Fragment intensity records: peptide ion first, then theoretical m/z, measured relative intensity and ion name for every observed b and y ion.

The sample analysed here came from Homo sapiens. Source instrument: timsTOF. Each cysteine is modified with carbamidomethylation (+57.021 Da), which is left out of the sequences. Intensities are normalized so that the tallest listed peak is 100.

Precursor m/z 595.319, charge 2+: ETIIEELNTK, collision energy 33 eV
457.266 37 b4
475.287 36 y4
586.308 32 b5
604.330 43 y5
715.351 33 b6
733.373 97 y6
828.435 34 b7
846.457 100 y7
942.478 31 b8
959.541 57 y8

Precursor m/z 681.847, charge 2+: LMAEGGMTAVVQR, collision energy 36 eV
502.233 100 b5
673.399 46 y6
861.461 96 y8
918.483 73 y9
961.448 45 b10
1047.525 33 y10

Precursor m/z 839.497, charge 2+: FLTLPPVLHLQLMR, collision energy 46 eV
261.160 41 b2
362.207 73 b3
419.243 100 y3
475.292 37 b4
547.302 15 y4
572.344 52 b5
660.386 43 y5
768.465 45 b7
797.445 77 y6
910.529 21 y7
1009.598 36 y8
1018.608 65 b9
1106.650 30 y9
1203.703 66 y10
1417.835 17 y12
1530.919 37 y13

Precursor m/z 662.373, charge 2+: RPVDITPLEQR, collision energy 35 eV
303.178 63 y2
432.220 18 y3
468.257 100 b4
581.341 89 b5
642.357 62 y5
682.388 23 b6
743.405 43 y6
856.489 48 y7
892.525 18 b8
971.516 71 y8
1149.626 65 b10

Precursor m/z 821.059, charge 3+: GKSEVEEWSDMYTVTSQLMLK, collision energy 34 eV
260.197 23 y2
391.237 56 y3
460.268 64 y8^2
473.219 98 b8^2
501.267 54 b5
504.321 81 y4
574.249 48 b10^2
592.323 48 y10^2
630.309 62 b6
632.380 62 y5
719.412 76 y6
721.301 60 b12^2
759.352 44 b7
771.824 85 b13^2
820.460 79 y7
821.359 100 b14^2
871.883 36 b15^2
919.528 19 y8
945.431 41 b8
1020.576 36 y9
1032.463 38 b9
1035.970 64 b18^2
1147.490 15 b10
1183.639 27 y10
1278.531 7 b11

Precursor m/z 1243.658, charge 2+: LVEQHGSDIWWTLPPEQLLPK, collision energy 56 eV
357.250 89 y3
470.334 19 y4
607.320 36 b5
824.488 37 y7
921.540 46 y8
979.484 46 b9
1034.625 100 y9
1165.564 20 b10

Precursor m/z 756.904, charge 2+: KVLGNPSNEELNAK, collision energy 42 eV
332.193 69 y3
574.320 36 y5
703.362 100 y6
810.447 55 b8
939.489 79 b9
1001.490 18 y9
1068.532 45 b10
1181.616 52 b11

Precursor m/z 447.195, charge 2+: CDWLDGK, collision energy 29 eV
276.065 68 b2
319.161 55 y3
432.245 100 y4
462.144 89 b3
618.325 66 y5
733.352 61 y6

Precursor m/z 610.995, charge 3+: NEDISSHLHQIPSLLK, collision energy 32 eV
359.120 85 b3
468.287 49 y8^2
557.366 52 y5
593.359 67 y10^2
636.875 45 y11^2
680.391 58 y12^2
736.933 54 y13^2
794.446 100 y14^2
798.508 55 y7
858.968 86 y15^2
935.567 38 y8
1048.651 7 y9

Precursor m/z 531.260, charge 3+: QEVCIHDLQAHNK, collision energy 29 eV
261.156 48 y2
398.215 29 y3
469.252 61 y4
481.744 88 y8^2
538.286 47 y9^2
597.310 46 y5
618.301 100 y10^2
667.835 72 y11^2
732.357 61 y12^2
825.421 62 y7
962.480 51 y8
1075.564 28 y9

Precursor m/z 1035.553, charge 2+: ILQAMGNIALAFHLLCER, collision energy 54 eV
304.162 53 y2
355.234 17 b3
426.271 78 b4
464.192 65 y3
557.312 39 b5
577.276 100 y4
614.333 47 b6
690.360 62 y5
728.376 53 b7
827.419 41 y6
841.460 41 b8
912.497 61 b9
974.488 89 y7
1045.525 28 y8
1158.609 13 y9
1229.646 54 y10
1342.730 39 y11
1513.794 49 y13

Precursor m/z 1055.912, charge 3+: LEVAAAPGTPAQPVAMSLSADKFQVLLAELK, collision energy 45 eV
342.202 100 b3
413.239 33 b4
460.277 67 y4
484.277 42 b5
555.314 66 b6
652.366 47 b7
785.513 30 y7
810.436 40 b9
913.572 28 y8
1229.175 44 y23^2
1306.212 35 y25^2